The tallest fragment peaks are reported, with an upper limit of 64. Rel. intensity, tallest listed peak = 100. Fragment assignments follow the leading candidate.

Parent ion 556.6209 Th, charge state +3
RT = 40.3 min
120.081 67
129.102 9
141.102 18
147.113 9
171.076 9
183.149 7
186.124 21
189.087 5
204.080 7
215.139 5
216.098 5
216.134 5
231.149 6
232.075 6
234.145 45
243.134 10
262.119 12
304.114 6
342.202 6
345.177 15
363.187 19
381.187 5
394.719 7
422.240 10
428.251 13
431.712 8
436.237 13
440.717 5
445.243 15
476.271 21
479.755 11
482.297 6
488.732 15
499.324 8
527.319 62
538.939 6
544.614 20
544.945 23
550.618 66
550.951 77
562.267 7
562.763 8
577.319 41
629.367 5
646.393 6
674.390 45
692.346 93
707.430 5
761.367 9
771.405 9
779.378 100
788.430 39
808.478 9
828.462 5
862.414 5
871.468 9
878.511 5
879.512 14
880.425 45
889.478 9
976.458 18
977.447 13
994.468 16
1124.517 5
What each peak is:
imm F	120.081
y1-H2O+	129.102
b2-H2O++	141.102
y1+	147.113
internal TS-H2O	171.076
internal TS	189.087
internal TL	215.139
internal NT	216.098
y2-H2O+	216.134
y2+	234.145
internal LE	243.134
internal FN	262.119
internal TSD	304.114
internal LEV	342.202
y3-H2O+	345.177
y3+	363.187
y7-H2O++	381.187
b6++	394.719
b3+	428.251
y8-H2O++	431.712
b7-H2O++	436.237
y8++	440.717
b7++	445.243
y4+	476.271
b8-H2O++	479.755
y9-H2O++	488.732
a4+	499.324
b4+	527.319
precursor-H2O+++	550.618
precursor-NH3+++	550.951
y10-H2O++	562.267
y10-NH3++	562.763
y5+	577.319
a5+	646.393
b5+	674.390
y6+	692.346
b6-NH3+	771.405
y7+	779.378
b6+	788.430
y8-H2O+	862.414
b7-H2O+	871.468
y8+	880.425
b7+	889.478
y9-H2O+	976.458
y9-NH3+	977.447
y9+	994.468
y10-NH3+	1124.517
ID: K[+57.0215]LEVFNTSDTLESK, probability 45% or [+57.0215]-KLEVFNTSDTLESK, probability 40%
Same sequence; the site is what is uncertain.
From protein: Condensin complex subunit dpy-26 (dpy-26, G5EGE9); Position in protein: 484-497

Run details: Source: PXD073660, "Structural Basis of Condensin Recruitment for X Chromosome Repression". The sample was sourced from Caenorhabditis elegans. Protein cleavage by trypsin. Instrument = Orbitrap Ascend.